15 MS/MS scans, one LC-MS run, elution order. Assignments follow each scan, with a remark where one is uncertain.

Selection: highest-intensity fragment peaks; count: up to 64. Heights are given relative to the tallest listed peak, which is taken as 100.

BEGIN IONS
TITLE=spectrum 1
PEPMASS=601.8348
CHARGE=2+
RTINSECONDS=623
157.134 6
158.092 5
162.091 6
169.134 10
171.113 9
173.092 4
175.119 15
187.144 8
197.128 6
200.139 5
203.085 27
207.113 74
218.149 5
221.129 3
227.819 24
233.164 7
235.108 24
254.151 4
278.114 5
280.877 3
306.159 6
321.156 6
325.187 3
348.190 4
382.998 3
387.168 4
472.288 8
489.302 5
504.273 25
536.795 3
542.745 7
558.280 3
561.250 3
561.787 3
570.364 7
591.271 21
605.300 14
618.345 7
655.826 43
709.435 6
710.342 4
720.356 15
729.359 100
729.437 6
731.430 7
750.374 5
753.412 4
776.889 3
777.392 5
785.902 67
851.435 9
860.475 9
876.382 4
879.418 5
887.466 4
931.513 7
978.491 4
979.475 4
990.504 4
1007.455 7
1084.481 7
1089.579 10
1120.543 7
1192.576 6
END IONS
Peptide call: IGTAEIESAIAK
Probability: 0.90
Alternatives: none found
Peak labels:
  171.113 b2
  200.139 y2-H2O
  218.149 y2
  254.151 b3-H2O
  325.187 b4-H2O
  489.302 y5
  618.345 y6
  731.430 y7
  860.475 y8
  931.513 y9
  1089.579 y11
Probable second peptide in the scan: GITINTSHVEYDSPIR [z=3] - y1 175.119, y4 472.288, y6 750.374, y7 879.418, y8 978.491

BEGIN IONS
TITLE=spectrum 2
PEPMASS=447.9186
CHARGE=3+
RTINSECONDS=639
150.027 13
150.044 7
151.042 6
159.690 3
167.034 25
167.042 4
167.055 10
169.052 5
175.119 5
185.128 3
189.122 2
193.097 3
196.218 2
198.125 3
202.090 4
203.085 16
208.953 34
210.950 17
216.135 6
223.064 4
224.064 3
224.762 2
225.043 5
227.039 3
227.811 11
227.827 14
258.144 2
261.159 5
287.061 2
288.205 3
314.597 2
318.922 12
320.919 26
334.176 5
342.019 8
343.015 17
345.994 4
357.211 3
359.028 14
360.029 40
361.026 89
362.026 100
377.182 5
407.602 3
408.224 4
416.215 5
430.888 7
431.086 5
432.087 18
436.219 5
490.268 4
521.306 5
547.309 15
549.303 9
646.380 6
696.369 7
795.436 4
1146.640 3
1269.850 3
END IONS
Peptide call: SKGYLFVKETGL
Probability: 0.90
Alternatives: none found
Peak labels:
  189.122 y2
  198.125 b2-H2O
  216.135 b2
  408.224 a4
  436.219 b4
  521.306 a5
  547.309 y5
  549.303 b5
  646.380 y6
  696.369 b6
  795.436 b7

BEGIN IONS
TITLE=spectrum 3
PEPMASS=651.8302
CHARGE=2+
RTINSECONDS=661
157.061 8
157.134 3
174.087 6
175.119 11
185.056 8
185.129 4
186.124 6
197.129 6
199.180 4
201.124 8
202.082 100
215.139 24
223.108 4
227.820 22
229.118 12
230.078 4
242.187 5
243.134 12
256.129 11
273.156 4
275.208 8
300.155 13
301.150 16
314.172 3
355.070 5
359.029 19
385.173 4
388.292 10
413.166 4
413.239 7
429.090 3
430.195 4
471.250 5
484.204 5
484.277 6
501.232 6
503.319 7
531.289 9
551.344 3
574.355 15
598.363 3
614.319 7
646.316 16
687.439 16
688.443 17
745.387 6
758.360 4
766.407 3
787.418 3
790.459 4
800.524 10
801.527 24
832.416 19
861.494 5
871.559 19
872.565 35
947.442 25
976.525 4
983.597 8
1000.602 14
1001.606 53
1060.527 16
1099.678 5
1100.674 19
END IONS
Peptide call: ELLDSVDNLER
Probability: 0.99
Alternatives: none found
Peak labels:
  175.119 y1
  215.139 a2
  243.134 b2
  471.250 b4
  531.289 y4
  646.316 y5
  745.387 y6
  832.416 y7
  947.442 y8
  1060.527 y9

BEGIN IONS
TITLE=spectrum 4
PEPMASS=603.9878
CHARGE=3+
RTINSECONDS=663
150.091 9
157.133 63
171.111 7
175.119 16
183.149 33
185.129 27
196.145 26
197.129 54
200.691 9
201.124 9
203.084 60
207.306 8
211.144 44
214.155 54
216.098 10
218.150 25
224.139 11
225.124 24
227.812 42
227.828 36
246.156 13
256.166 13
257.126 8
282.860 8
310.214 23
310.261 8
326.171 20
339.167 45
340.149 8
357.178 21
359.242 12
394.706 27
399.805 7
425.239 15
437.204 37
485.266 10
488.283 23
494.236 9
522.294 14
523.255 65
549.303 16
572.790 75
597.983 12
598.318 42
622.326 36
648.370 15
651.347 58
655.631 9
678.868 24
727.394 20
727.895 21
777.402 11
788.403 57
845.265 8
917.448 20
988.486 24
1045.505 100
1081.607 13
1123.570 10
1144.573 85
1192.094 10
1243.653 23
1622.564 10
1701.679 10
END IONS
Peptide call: QLDPLVVGAEHYEIAR
Probability: 0.99
Alternatives: none found
Peak labels:
  157.133 IA-CO internal
  175.119 y1
  183.149 PL-CO internal
  185.129 IA internal
  211.144 PL internal
  214.155 a2
  224.139 b2-H2O
  225.124 b2-NH3
  246.156 y2
  256.166 VVG internal
  310.214 PLV internal
  326.171 LDP internal
  339.167 b3-H2O
  340.149 b3-NH3
  357.178 b3
  359.242 y3
  394.706 y6++
  425.239 DPLV internal
  437.204 b4-NH3
  485.266 y13+++
  488.283 y4
  523.255 y9++
  549.303 b5-H2O
  572.790 y10++
  597.983 precursor-H2O+++
  598.318 precursor-NH3+++
  622.326 y11++
  648.370 b6-H2O
  651.347 y5
  678.868 y12++
  727.394 y13++
  727.895 y13++ 13C
  788.403 y6
  917.448 y7
  988.486 y8
  1045.505 y9
  1144.573 y10
  1243.653 y11

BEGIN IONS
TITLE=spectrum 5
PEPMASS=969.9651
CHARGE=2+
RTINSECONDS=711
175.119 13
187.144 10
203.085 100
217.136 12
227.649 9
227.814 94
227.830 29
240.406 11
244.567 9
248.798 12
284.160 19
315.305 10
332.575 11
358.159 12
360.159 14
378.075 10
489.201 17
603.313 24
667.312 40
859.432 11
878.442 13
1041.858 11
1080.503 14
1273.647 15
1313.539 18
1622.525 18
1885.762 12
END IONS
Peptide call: MLDEIGTVENVAPFM[Oxidation]EK
Probability: 0.90
Alternatives: none found
Peak labels:
  217.136 a2
  360.159 b3
  489.201 b4
  603.313 y5-CH4SO
  667.312 y5
  1080.503 y9
  1273.647 y12-CH4SO

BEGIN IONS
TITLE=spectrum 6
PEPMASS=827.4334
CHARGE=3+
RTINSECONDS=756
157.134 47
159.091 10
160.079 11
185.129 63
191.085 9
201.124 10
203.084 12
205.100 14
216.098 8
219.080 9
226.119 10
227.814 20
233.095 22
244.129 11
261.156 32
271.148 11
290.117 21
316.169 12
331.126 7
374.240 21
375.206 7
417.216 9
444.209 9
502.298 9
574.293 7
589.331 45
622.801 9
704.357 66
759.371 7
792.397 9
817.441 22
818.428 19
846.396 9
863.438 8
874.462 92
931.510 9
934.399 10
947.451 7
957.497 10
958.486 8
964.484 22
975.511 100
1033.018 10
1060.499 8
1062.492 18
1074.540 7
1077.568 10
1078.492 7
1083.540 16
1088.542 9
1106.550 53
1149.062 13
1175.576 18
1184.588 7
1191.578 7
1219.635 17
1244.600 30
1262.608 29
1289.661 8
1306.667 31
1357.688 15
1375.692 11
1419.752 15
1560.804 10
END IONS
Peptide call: SMAIIEFKPDGTIITANENFLR
Probability: 0.90
Alternatives: none found
Peak labels:
  191.085 a2
  219.080 b2
  290.117 b3
  792.397 b7
  863.438 y7
  947.451 y8-NH3
  957.497 b18-H2O++
  964.484 y8
  1077.568 y9
  1088.542 b20-NH3++
  1560.804 y14

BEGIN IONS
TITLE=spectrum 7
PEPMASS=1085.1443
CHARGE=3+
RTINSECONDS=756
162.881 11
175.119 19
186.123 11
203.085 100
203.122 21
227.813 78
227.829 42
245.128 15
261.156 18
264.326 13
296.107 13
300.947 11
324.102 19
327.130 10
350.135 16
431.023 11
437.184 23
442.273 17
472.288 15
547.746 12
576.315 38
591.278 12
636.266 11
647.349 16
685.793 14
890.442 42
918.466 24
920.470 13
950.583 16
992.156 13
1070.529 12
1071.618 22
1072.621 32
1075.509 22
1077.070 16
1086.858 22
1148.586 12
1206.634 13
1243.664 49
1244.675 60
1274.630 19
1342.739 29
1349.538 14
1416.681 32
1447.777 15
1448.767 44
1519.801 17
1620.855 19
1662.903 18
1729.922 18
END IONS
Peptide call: MVEENDFAHFEPFYFSTSNAGGEAPAFGGK
Probability: 0.60
Alternatives: none found
Peak labels:
  186.123 y2-H2O
  203.122 a2
  261.156 y3
  576.315 y6
  647.349 y7
  890.442 y10
  1075.509 y12
  1349.538 b11

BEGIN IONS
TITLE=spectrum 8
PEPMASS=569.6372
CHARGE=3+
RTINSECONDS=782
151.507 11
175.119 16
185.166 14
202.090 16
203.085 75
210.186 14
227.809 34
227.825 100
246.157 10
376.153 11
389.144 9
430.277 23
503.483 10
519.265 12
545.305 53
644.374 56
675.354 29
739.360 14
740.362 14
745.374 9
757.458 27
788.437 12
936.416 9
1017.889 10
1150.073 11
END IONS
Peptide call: ISYATADEVLVDALAR
Probability: 0.90
Alternatives: none found
Peak labels:
  175.119 y1
  246.157 y2
  430.277 y4
  545.305 y5
  644.374 y6
  757.458 y7

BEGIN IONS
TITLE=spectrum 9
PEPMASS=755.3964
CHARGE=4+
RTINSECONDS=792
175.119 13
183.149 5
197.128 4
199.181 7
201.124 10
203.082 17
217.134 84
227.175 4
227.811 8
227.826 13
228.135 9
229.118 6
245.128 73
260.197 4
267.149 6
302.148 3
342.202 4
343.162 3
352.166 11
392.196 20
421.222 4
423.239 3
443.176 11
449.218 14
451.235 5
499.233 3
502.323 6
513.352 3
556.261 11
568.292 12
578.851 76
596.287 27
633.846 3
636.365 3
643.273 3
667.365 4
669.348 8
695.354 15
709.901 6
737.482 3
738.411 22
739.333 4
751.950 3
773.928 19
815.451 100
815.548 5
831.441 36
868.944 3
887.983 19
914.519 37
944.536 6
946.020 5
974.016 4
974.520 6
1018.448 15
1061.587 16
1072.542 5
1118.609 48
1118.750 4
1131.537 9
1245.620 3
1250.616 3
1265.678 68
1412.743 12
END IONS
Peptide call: LNVDDQAFDILIDAGFDPVYGARPLKR
Probability: 0.90
Alternatives: none found
Peak labels:
  175.119 y1
  228.135 b2
  342.202 DIL internal
  513.352 y4
  578.851 y10++
  636.365 y11++
  709.901 y12++
  738.411 y13++
  739.333 b7-NH3
  773.928 y14++
  831.441 y15++
  887.983 y16++
  944.536 y17++
  1018.448 b9
  1131.537 b10

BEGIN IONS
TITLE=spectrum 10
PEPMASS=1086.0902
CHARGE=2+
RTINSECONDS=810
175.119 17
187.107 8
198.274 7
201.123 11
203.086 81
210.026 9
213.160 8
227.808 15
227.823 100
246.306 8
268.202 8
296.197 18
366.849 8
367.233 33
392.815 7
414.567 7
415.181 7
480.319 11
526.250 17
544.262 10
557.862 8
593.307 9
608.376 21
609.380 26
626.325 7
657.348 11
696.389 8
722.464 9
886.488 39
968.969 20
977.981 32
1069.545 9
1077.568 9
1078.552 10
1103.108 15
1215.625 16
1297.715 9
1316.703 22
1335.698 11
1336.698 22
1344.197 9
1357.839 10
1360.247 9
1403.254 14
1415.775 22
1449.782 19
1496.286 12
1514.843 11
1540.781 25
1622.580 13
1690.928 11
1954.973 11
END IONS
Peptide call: SVIDELVVTDTIPLSEEALK
Probability: 0.90
Alternatives: none found
Peak labels:
  187.107 b2
  526.250 b5-H2O
  544.262 b5
  657.348 b6
  886.488 y8
  1077.568 precursor-NH3++
  1215.625 y11
  1316.703 y12
  1415.775 y13
  1514.843 y14

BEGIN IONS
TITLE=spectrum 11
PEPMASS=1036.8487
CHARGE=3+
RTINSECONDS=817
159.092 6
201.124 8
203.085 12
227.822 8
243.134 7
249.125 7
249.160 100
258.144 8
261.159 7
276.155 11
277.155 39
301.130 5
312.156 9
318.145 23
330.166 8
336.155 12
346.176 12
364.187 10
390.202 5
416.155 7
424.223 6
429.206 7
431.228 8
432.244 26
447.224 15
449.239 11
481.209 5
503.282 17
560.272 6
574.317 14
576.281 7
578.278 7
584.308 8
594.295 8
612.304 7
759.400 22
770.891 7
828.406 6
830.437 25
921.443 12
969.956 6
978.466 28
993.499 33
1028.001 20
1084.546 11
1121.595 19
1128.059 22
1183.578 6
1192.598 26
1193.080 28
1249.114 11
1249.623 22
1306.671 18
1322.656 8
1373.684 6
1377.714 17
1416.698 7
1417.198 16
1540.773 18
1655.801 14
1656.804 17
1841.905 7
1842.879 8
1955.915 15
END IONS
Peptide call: YISTFLESLVNWDYANAKYAGQAAGVEK
Probability: 0.99
Alternatives: none found
Peak labels:
  159.092 imm W
  201.124 IS internal
  243.134 LE internal
  249.125 TF internal
  249.160 a2
  258.144 y2-H2O
  261.159 FL internal
  276.155 y2
  277.155 b2
  301.130 NW internal
  312.156 LES-H2O internal
  318.145 STF-H2O internal
  330.166 LES internal
  336.155 STF internal
  346.176 b3-H2O
  364.187 b3
  390.202 FLE internal
  416.155 NWD internal
  432.244 y4
  447.224 b4-H2O
  449.239 ISTF internal
  503.282 y5
  574.317 y6
  584.308 a5
  594.295 b5-H2O
  612.304 b5
  759.400 y8
  770.891 y15++
  828.406 y16++
  830.437 y9
  921.443 y17++
  969.956 y18-NH3++
  978.466 y18++
  993.499 y10
  1028.001 y19++
  1084.546 y20++
  1121.595 y11
  1128.059 y21++
  1183.578 y22-H2O++
  1249.114 y23++
  1249.623 y23++ 13C
  1306.671 y13
  1322.656 y24++
  1377.714 y14
  1416.698 y26++
  1417.198 b26++
  1540.773 y15
  1655.801 y16
  1656.804 y16 13C
  1955.915 y18

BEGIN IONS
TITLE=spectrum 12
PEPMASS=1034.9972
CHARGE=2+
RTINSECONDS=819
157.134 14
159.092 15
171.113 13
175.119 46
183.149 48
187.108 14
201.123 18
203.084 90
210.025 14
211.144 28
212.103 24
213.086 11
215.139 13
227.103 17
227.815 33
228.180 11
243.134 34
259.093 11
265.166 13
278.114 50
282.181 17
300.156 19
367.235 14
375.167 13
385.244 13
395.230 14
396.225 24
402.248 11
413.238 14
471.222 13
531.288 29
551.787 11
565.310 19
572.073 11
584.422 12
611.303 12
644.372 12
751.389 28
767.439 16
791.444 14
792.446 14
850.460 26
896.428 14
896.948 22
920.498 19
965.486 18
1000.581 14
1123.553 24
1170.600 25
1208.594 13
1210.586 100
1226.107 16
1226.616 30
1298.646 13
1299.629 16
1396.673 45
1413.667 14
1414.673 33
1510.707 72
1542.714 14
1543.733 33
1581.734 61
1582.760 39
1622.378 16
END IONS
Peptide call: YNPLANWSSADVWNYIR
Probability: 0.98
Alternatives: none found
Peak labels:
  159.092 imm W
  175.119 y1
  278.114 b2
  282.181 PLA internal
  375.167 b3
  396.225 NPLA internal
  471.222 b4-NH3
  565.310 y4
  751.389 y5
  850.460 y6
  965.486 y7
  1123.553 y9
  1210.586 y10
  1396.673 y11
  1510.707 y12
  1581.734 y13

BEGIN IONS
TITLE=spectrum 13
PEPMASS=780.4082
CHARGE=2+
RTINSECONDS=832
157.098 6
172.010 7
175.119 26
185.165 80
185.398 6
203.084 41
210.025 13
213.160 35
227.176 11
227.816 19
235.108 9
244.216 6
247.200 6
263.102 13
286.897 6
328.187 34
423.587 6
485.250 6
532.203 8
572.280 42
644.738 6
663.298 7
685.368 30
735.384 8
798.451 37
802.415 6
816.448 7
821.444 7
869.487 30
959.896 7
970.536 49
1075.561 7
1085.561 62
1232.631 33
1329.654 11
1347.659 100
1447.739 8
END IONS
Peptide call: IVDFDTALISYFR
Probability: 0.99
Alternatives: none found
Peak labels:
  175.119 y1
  185.165 a2
  213.160 b2
  227.176 LI internal
  235.108 DF-CO internal
  263.102 DF internal
  328.187 b3
  485.250 y3
  572.280 y4
  685.368 y5
  798.451 y6
  869.487 y7
  970.536 y8
  1075.561 b10
  1085.561 y9
  1232.631 y10
  1329.654 y11-H2O
  1347.659 y11

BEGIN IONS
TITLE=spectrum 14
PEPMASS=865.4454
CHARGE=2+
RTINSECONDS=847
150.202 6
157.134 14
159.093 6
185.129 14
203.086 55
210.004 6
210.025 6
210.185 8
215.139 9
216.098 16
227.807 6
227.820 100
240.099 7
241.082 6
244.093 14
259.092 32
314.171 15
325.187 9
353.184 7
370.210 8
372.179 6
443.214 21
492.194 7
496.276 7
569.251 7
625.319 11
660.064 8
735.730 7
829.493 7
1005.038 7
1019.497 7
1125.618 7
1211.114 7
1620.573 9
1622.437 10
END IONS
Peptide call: ALEEISLLQQLTNEE
Probability: 0.90
Alternatives: none found
Peak labels:
  157.134 a2
  185.129 b2
  259.092 y2-H2O
  314.171 b3
  370.210 LQQ internal
  372.179 LEE internal
  443.214 b4
  492.194 y4
  625.319 b6-H2O
  1125.618 b10

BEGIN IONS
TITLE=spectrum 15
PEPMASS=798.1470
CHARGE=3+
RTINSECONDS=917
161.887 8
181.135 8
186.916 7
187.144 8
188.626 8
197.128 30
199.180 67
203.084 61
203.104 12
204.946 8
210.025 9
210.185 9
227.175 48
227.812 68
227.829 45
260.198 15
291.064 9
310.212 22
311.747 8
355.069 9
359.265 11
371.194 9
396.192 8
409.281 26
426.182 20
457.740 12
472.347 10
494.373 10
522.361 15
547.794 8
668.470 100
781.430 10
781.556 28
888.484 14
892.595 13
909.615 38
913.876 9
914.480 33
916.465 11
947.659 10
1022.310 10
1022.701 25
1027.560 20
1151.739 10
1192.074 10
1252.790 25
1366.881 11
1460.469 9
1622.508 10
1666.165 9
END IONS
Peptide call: IIMGSVAQNLLTELQIPVLVIK
Probability: 0.99
Alternatives: none found
Peak labels:
  197.128 PV internal
  199.180 a2
  227.175 b2
  260.198 y2
  310.212 IPV internal
  359.265 y3
  371.194 ELQ internal
  409.281 PVLV internal
  472.347 y4
  668.470 y6
  781.556 y7
  892.595 y8-NH3
  909.615 y8
  914.480 b9
  1022.701 y9
  1027.560 b10
  1151.739 y10
  1252.790 y11

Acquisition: Enzyme used for proteolysis: trypsin. Source instrument: Orbitrap Exploris 240.